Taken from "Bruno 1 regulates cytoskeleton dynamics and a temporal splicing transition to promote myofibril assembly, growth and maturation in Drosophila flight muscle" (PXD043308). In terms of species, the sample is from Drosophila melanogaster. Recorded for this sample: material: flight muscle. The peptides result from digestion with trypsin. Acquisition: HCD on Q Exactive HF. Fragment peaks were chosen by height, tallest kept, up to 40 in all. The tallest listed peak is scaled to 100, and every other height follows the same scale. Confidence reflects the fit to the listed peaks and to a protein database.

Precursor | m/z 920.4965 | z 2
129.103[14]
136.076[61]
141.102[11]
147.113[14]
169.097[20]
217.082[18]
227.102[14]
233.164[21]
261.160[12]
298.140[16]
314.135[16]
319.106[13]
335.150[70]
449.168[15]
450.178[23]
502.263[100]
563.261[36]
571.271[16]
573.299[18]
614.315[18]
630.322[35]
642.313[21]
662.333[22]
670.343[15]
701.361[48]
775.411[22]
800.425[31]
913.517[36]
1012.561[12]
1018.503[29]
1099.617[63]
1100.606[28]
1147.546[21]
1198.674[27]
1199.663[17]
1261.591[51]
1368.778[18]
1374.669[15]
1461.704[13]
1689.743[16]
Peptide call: APESSGLVSVLVAGAPNSGK 99%
PTMs: none
Elemental formula: C79H134N22O28
Monoisotopic mass: 1838.9738 Da
Bond coverage: 12 of 19
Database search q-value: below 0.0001
From protein: Vesicle-fusing ATPase 1 (comt, P46461)
Location: 530-549
Residues the ladder does not order: A1-P2, G6-L7, S9-V10, P16-G19
Fragment ions:
mz,ion
129.103,y1-H2O
141.102,a2
147.113,y1
169.097,b2
227.102,internal PE
298.140,b3
314.135,internal PES
502.263,y5
571.271,internal PESSGL
573.299,y6
614.315,a7
630.322,y7
642.313,b7
701.361,y8
800.425,y9
913.517,y10
1099.617,y12
1198.674,y13
1368.778,y15
Probable second peptide in the scan: DTYSLNENELVLDC[+57.0215]R, 2+, precursor 920.92. Ions: b2 217.082, y2 335.150, y3 450.178, y4 563.261, y5 662.333, y6 775.411, y8 1018.503, y9 1147.546, y10 1261.591, y11 1374.669, y12 1461.704